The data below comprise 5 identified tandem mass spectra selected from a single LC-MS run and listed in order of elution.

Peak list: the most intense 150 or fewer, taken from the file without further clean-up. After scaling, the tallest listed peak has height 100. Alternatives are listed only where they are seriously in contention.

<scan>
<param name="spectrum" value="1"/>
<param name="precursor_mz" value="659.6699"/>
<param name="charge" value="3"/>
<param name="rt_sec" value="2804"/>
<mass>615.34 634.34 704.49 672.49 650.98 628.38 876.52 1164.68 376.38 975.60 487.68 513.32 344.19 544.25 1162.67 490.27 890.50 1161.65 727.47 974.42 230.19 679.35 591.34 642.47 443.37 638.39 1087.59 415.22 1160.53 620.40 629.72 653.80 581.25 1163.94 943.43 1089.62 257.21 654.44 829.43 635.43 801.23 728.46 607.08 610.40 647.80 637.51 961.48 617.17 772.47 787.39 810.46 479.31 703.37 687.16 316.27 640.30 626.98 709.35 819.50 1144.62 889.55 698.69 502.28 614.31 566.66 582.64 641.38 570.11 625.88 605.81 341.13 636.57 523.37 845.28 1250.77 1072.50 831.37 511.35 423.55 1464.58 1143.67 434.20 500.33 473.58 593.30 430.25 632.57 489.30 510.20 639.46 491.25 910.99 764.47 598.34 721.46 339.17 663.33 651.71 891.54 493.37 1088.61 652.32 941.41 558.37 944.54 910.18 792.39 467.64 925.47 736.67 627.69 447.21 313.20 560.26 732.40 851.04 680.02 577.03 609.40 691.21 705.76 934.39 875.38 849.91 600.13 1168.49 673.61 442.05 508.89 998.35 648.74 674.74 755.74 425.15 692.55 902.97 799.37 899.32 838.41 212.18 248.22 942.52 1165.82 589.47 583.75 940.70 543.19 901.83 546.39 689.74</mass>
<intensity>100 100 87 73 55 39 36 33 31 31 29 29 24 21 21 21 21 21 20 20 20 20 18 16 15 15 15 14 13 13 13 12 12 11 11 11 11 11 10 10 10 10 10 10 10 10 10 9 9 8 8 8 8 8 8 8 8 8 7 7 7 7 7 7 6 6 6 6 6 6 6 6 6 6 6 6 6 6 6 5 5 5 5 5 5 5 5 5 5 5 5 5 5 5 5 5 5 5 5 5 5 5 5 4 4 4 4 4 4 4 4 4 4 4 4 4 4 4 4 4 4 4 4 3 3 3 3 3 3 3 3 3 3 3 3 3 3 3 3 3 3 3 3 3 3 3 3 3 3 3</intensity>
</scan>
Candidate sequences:
1) [TMT6plex]-DSSDPNELYVN[Deamidated]HK[TMT6plex] - very strong
Fragment matches:
- y(2)^2, 257.21
- y(1), 376.38
- b(7)^2, 487.68
- y(2), 513.32
- b(8)^2, 544.25
- y(3)-H2O, 610.40
- y(3), 628.38
- b(4), 634.34
- b(4) isotope, 635.43
- precursor-H2O^3, 653.80
- y(9)^2, 672.49
- y(4), 727.47
- y(4) isotope, 728.46
- b(12)^2, 801.23
- y(5), 890.50
- y(5) isotope, 891.54
- b(7), 974.42
- b(8), 1087.59
- b(8) isotope, 1088.61

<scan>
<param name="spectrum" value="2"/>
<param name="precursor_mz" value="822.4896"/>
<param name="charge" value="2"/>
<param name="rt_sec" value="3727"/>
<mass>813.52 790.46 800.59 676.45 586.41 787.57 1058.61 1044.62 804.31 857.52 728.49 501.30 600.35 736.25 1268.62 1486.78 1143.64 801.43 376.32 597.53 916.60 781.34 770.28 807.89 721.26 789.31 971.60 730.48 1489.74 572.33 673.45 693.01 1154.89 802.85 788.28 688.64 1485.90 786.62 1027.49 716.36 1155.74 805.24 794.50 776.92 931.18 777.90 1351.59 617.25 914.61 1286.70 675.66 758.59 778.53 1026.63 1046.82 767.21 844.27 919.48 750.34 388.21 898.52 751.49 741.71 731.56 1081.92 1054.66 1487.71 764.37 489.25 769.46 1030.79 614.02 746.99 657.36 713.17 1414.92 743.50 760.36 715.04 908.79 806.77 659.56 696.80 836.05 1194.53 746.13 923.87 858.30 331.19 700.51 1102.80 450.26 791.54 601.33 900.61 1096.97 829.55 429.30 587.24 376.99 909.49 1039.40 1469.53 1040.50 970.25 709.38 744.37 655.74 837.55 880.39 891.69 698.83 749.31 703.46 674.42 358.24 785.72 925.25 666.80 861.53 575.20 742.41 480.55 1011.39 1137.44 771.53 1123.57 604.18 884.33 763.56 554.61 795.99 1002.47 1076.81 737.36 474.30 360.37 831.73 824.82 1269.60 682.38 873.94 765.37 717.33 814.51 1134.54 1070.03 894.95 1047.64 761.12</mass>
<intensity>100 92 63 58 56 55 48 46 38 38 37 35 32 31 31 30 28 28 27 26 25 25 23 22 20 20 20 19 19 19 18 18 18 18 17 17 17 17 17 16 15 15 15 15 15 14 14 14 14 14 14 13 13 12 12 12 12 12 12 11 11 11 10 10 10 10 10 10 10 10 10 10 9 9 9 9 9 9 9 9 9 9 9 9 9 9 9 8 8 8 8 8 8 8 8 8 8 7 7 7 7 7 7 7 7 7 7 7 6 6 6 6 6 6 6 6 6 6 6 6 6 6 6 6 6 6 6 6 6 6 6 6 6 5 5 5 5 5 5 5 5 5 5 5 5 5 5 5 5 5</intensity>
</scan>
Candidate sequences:
1) [TMT6plex]-GTLVQEGGSPIK[TMT6plex] - very strong
Fragment matches:
- y(1)-H2O, 358.24
- a(2), 360.37
- y(1), 376.32
- b(2), 388.21
- y(2), 489.25
- b(3), 501.30
- y(9)^2 or a(4), 572.33
- y(3), 586.41
- y(3) isotope, 587.24
- b(4), 600.35
- b(4) isotope, 601.33
- y(4), 673.45
- y(4) isotope, 674.42
- a(5), 700.51
- b(5), 728.49
- y(5), 730.48
- y(5) isotope, 731.56
- y(6)-H2O, 769.46
- y(6), 787.57
- precursor-H2O^2, 813.52
- a(6), 829.55
- b(6), 857.52
- y(7)-H2O, 898.52
- b(7), 914.61
- y(7), 916.60
- b(8), 971.60
- y(8)-H2O, 1026.63
- y(8), 1044.62
- b(9), 1058.61
- y(9), 1143.64
- b(11), 1268.62
- b(11) isotope, 1269.60

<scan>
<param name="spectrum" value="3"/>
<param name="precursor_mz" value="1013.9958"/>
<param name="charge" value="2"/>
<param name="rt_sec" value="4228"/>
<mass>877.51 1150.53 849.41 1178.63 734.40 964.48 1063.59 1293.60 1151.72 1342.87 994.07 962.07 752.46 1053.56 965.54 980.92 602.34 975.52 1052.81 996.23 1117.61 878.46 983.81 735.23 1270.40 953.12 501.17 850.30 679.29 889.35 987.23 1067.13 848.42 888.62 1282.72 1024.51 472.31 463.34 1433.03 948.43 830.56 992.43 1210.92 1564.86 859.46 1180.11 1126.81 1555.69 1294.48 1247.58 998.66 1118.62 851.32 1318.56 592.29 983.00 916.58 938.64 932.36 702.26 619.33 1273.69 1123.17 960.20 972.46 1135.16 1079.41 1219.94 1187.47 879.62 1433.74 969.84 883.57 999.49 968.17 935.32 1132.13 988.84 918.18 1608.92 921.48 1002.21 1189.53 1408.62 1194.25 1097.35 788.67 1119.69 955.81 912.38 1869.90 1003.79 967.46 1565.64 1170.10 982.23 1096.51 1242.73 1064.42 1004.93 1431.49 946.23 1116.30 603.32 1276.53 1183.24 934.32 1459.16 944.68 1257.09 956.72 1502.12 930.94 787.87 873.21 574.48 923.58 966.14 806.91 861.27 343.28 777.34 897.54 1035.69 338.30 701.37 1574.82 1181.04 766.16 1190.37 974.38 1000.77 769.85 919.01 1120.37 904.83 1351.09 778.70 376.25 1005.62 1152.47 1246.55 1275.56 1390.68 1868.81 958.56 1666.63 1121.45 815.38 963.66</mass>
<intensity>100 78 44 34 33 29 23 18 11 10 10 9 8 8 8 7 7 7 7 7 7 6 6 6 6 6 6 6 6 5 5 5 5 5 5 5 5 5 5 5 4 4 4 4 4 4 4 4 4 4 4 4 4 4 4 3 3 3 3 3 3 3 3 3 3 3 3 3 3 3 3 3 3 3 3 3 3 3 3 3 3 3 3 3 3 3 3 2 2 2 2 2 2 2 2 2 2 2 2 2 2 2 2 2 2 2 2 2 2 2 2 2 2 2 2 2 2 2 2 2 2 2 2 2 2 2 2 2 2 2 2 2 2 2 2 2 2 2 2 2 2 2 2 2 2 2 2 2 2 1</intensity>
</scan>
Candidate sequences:
1) [TMT6plex]-IEFDN[Deamidated]DADPTSESK[TMT6plex] - very strong
Fragment matches:
- y(1), 376.25
- y(2), 463.34
- b(2), 472.31
- y(3), 592.29
- b(3), 619.33
- b(4), 734.40
- b(4) isotope, 735.23
- b(5), 849.41
- b(5) isotope, 850.30
- y(6)-H2O, 859.46
- y(6), 877.51
- y(6) isotope, 878.46
- b(6), 964.48
- b(6) isotope, 965.54
- y(7)-NH3, 975.52
- y(7), 992.43
- y(8), 1063.59
- y(8) isotope, 1064.42
- b(8), 1150.53
- b(8) isotope, 1151.72
- y(9), 1178.63
- b(9), 1247.58
- y(10), 1293.60
- y(10) isotope, 1294.48
- y(11), 1408.62
- y(12), 1555.69

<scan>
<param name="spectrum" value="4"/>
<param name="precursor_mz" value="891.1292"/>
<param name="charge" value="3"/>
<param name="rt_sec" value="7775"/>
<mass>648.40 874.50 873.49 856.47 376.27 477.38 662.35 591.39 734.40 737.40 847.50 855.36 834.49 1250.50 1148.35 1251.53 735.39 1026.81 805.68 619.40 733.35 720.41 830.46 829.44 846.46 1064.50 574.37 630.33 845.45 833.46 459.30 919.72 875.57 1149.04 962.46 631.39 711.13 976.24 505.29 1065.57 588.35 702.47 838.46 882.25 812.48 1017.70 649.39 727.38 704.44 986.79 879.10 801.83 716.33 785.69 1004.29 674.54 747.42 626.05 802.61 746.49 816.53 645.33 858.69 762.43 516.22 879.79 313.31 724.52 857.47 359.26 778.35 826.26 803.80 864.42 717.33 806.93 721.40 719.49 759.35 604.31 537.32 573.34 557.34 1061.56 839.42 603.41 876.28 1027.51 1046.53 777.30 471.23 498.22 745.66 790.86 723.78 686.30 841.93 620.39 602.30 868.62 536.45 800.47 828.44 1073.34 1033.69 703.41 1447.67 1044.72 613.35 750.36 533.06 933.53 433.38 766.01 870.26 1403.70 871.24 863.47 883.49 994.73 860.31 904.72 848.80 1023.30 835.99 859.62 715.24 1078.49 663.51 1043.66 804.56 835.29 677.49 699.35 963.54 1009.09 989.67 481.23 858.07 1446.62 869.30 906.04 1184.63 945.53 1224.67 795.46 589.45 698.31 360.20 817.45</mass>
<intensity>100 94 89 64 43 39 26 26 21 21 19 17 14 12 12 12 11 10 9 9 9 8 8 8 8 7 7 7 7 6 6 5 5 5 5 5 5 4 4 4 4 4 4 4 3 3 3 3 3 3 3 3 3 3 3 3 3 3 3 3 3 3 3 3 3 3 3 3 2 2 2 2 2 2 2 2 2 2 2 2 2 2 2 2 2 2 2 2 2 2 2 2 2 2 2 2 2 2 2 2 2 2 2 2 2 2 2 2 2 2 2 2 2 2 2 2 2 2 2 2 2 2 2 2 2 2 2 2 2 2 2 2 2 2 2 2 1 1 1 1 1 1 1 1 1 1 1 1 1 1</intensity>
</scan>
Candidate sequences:
1) [TMT6plex]-SVTADTEMWPVYVELTNEK[TMT6plex] selected as M+1 - strong
Fragment matches:
- y(1), 376.27
- y(2), 505.29
- b(4), 588.35
- b(4) isotope, 589.45
- y(3), 619.40
- y(3) isotope, 620.39
- y(9)^2, 662.35
- y(4), 720.41
- y(4) isotope, 721.40
- b(12)^2, 805.68
- y(5), 833.46
- b(13)^2, 855.36
- y(6), 962.46
- y(6) isotope, 963.54
- b(16)^2, 1026.81
- b(8)-H2O, 1046.53
- y(7), 1061.56
- b(8), 1064.50
- b(8) isotope, 1065.57
- b(18)^2, 1148.35
- b(9), 1250.50
- b(9) isotope, 1251.53

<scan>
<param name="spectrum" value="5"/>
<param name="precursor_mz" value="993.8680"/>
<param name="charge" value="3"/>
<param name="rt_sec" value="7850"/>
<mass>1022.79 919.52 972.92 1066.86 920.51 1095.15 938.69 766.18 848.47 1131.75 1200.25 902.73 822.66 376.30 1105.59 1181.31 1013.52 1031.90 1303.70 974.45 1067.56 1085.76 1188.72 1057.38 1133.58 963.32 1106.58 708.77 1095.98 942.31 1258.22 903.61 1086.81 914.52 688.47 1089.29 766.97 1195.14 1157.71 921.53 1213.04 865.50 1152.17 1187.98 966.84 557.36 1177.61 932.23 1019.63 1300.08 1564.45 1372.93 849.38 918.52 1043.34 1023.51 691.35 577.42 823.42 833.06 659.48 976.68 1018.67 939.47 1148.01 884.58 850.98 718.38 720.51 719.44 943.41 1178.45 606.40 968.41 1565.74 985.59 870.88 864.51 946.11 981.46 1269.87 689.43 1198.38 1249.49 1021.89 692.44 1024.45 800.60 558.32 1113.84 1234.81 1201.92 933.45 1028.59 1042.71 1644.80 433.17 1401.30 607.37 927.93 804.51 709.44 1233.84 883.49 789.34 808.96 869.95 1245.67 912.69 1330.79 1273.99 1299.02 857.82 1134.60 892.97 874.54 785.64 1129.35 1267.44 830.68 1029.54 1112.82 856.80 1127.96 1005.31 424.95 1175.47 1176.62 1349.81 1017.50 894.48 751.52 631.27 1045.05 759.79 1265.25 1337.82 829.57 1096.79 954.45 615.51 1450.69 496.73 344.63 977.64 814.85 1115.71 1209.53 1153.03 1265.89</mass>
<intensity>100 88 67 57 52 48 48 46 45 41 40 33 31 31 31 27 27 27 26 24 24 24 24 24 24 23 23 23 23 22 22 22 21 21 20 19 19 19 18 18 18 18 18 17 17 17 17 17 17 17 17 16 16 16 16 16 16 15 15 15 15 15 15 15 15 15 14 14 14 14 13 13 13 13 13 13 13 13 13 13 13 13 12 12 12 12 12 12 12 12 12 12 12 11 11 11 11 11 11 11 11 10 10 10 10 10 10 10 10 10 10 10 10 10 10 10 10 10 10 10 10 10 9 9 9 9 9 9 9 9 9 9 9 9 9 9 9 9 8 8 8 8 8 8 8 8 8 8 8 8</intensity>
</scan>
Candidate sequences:
1) [TMT6plex]-IVN[Deamidated]GHLQPNLVDLC[Carbamidomethyl]ASVAELDDK[TMT6plex] - strong
Fragment matches:
- y(1), 376.30
- b(3), 557.36
- y(3), 606.40
- b(5), 751.52
- b(12)^2, 766.18
- b(13)^2, 822.66
- y(5), 848.47
- y(5) isotope, 849.38
- b(6), 864.51
- b(14)^2, 902.73
- y(6), 919.52
- y(6) isotope, 920.51
- y(15)^2, 946.11
- y(7), 1018.67
- b(18)^2, 1066.86
- y(8), 1105.59
- y(8) isotope, 1106.58
- y(21)^2, 1269.87

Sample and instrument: Species sampled: Homo sapiens. Conditions of this sample: fraction: 5. Cleavage enzyme: trypsin. Recorded with CID fragmentation (instrument: Orbitrap Fusion Lumos). Fragment tolerance: 0.5 m/z.